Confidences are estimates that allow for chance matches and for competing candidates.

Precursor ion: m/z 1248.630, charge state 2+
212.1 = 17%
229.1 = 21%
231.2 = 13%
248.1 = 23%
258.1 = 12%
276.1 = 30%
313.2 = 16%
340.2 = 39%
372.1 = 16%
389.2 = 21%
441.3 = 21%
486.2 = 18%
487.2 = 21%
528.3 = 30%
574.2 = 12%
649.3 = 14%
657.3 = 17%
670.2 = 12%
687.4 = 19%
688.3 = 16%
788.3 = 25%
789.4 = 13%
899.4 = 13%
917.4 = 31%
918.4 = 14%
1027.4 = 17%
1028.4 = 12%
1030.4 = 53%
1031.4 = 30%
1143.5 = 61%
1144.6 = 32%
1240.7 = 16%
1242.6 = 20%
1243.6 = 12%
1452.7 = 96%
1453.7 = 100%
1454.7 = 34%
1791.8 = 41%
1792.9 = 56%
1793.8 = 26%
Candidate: QFIDSNPNQPLVILEMESGASAK[Label:13C(6)15N(2)], probability 99%
Modified residues: a heavy SILAC label on K23
Molecular formula: C102[13C]6H174N26[15N]2O37S
Calculated mass: 2495.2457 Da
Explained intensity: 81%
Backbone bonds with an ion: 13 of 22
Source protein: Alanine--tRNA ligase, cytoplasmic (AARS1, P49588)
Location: 847-869
Taxon: Homo sapiens
Residues the ladder does not order: Q1-F2, D4-N6, P7-Q9, P10-L11, G19-A20, S21-K23
Assignments: {"248.1": "a2", "258.1": "b2-H2O", "276.1": "b2", "313.2": "y3", "372.1": "b3-NH3", "389.2": "b3", "441.3": "y5", "486.2": "b4-H2O", "487.2": "b4-NH3", "528.3": "y6", "574.2": "b5-NH3", "657.3": "y7", "687.4": "b6-H2O", "788.3": "y8", "789.4": "y8 isotope", "899.4": "b8-NH3 or y9-H2O", "917.4": "y9", "918.4": "y9 isotope", "1027.4": "b9-NH3", "1028.4": "b9-NH3 isotope", "1030.4": "y10", "1031.4": "y10 isotope", "1143.5": "y11", "1144.6": "y11 isotope", "1242.6": "y12", "1243.6": "y12 isotope", "1452.7": "y14", "1453.7": "y14 isotope", "1791.8": "y17", "1792.9": "y17 isotope"}

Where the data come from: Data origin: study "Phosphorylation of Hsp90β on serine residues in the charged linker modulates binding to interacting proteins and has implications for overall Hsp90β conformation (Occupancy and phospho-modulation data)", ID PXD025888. Biological source: Homo sapiens. Hsp90β immunopurified, SDS-PAGE, trypsin/LysC digestion, SILAC heavy reference mixed 1:1; or miST digestion with TiO2 phosphopeptide enrichment. Orbitrap Fusion, nanoLC C18, PRM or DDA. Data were collected on Orbitrap Fusion. MS2 resolution: low (0.5 m/z tolerance).